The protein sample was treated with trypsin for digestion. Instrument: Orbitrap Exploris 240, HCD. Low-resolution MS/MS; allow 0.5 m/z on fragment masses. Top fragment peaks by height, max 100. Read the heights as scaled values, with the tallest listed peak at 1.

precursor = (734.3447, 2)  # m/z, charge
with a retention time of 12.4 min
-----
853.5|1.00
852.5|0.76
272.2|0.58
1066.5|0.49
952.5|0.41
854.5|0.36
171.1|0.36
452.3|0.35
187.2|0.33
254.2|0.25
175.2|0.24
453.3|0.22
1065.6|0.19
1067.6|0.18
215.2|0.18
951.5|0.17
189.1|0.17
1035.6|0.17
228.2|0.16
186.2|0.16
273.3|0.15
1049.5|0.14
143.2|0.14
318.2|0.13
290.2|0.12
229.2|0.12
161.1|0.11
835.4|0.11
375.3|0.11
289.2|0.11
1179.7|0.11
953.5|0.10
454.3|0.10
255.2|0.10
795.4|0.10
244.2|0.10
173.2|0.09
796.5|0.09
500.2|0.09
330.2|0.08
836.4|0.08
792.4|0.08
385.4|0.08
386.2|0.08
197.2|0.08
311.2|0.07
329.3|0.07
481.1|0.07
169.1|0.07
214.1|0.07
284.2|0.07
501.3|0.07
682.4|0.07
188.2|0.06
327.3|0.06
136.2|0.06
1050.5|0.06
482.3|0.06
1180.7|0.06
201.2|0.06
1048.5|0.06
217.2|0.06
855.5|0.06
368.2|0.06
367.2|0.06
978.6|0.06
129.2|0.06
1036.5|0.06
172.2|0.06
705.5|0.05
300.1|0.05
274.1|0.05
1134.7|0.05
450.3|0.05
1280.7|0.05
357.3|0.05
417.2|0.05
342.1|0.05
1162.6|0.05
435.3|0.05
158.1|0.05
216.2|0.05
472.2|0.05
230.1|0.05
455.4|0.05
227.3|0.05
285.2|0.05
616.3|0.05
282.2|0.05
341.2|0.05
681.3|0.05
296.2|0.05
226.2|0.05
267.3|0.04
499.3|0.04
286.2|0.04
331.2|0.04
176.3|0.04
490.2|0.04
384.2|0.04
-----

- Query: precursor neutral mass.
  1466.675 Da, calculated as (m/z − 1.00728) × 2.

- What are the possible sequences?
  TSTLNVGNNDYNR
Confidence: high, 99%

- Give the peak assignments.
    136.2 imm. Y
  158.1 y(1)-NH3
  161.1 a(2)
  171.1 b(2)-H2O
  175.2 y(1)
  189.1 b(2)
  272.2 b(3)-H2O
  289.2 y(2)
  290.2 b(3)
  375.3 a(4)
  385.4 b(4)-H2O
  435.3 y(3)-NH3
  452.3 y(3)
  499.3 b(5)-H2O
  500.2 b(5)-NH3
  681.3 y(5)
  795.4 y(6)
  835.4 y(7)-NH3
  852.5 y(7)
  951.5 y(8)
  1048.5 y(9)-NH3
  1065.6 y(9)
  1162.6 b(11)-NH3
  1179.7 b(11)
  1180.7 b(11) 13C

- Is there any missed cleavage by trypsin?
  No missed cleavages.

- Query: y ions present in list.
  y1, y2, y3, y5, y6, y7, y8 and y9.

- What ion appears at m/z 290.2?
  At m/z 290.2 the ion is b(3), which denotes the first 3 residues (TST), charge 1+.

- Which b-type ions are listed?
  b2, b3 and b11.